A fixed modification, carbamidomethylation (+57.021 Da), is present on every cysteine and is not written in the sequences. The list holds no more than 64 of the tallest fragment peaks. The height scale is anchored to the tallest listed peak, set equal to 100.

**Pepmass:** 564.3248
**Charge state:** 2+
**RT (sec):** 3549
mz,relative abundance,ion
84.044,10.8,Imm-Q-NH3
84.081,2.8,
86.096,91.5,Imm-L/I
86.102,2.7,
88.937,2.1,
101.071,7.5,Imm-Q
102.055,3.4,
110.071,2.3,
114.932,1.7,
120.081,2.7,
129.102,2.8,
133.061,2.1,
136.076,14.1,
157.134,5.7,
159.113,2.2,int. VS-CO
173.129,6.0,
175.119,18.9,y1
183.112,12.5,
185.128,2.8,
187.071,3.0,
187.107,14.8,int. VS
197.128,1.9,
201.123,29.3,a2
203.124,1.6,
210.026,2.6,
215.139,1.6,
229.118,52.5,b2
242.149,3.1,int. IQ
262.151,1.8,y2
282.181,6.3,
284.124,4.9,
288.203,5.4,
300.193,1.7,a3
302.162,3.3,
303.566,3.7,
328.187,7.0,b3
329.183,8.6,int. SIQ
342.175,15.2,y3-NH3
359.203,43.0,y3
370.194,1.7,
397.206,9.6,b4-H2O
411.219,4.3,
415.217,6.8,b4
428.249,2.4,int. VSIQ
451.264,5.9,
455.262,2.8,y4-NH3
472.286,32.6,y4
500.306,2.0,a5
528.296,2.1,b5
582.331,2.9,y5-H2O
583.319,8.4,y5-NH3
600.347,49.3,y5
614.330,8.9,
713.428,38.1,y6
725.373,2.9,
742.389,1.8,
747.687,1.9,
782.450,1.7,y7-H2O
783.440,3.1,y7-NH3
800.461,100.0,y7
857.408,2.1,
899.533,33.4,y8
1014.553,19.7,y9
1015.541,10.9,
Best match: LDVSIQLPSR
How sure: weak
Could also be: LDVSLQLPSR - weak
Mass alone cannot separate the I and L versions.
Neutral mass: 1126.635 Da

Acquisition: This one is from Homo sapiens. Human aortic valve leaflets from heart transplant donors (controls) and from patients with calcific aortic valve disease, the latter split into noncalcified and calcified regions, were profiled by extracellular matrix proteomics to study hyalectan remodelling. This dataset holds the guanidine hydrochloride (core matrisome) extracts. Sample details: material: aortic valve leaflet; extract: 4 M guanidine hydrochloride extract (core matrisome), deglycosylated. The digest was prepared with trypsin. Instrument: Q Exactive HF, HCD.